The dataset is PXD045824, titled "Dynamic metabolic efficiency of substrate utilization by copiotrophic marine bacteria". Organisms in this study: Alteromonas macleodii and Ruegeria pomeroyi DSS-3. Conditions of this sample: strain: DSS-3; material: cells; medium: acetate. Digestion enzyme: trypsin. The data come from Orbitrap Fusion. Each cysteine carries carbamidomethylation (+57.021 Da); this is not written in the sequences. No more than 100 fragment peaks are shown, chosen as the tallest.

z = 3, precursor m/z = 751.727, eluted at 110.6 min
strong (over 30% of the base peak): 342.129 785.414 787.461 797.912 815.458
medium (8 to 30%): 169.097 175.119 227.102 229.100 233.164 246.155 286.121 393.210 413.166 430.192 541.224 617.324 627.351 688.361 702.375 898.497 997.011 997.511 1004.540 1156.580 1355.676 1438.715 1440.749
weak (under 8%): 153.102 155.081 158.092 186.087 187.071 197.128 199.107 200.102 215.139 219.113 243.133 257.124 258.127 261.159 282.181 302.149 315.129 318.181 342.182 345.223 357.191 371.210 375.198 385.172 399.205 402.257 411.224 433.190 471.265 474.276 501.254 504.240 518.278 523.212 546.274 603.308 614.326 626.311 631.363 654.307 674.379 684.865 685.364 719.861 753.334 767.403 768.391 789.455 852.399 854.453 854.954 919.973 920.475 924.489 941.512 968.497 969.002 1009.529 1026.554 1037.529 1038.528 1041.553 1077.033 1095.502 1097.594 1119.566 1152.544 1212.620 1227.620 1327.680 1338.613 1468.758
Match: RLFGPMIPEDAQLPAIEEAR 99%
Mods: none
Molecular formula: C100H161N27O30S
Calculated monoisotopic mass: 2252.1623 Da
Share of listed intensity explained: 68%
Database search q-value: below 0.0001
From protein: C4-dicarboxylate transport transcriptional regulatory protein DctD (dctD-1, Q5LS76)
Residues: 214-233
Order taken from the database: R1-G4, P5-M6, P8-E9
Ion assignments:
m/z 175.119: y1
m/z 246.155: y2
m/z 375.198: y3
m/z 504.240: y4
m/z 617.324: y5
m/z 688.361: y6
m/z 785.414: y7
m/z 393.210: y7²⁺
m/z 898.497: y8
m/z 1026.554: y9
m/z 1097.594: y10
m/z 1212.620: y11
m/z 1438.715: y13
m/z 719.861: y13²⁺
m/z 474.276: b4
m/z 702.375: b6
m/z 815.458: b7
m/z 1041.553: b9
m/z 1156.580: b10
m/z 1227.620: b11
m/z 1355.676: b12
m/z 1468.758: b13
m/z 158.092: y1-NH3
m/z 357.191: y3-H2O
m/z 767.403: y7-H2O
m/z 768.391: y7-NH3
m/z 1009.529: y9-NH3
m/z 674.379: a6
m/z 787.461: a7
m/z 1327.680: a12
m/z 155.081: GP internal
m/z 169.097: PA internal
m/z 187.071: DA internal
m/z 199.107: PE-CO internal
m/z 200.102: AQ internal
m/z 215.139: IE-CO internal
m/z 227.102: PE internal
m/z 229.100: PM internal
m/z 233.164: LF-CO internal
m/z 243.133: IE internal
m/z 261.159: LF internal
m/z 282.181: LPA internal
m/z 286.121: GPM internal
m/z 302.149: FGP internal
m/z 315.129: DAQ internal
m/z 318.181: LFG internal
m/z 342.129: PED internal
m/z 342.182: PMI internal
m/z 399.205: GPMI internal
m/z 411.224: PAIE internal
m/z 413.166: PEDA internal
m/z 433.190: FGPM internal
m/z 541.224: PEDAQ internal
m/z 654.307: PEDAQL internal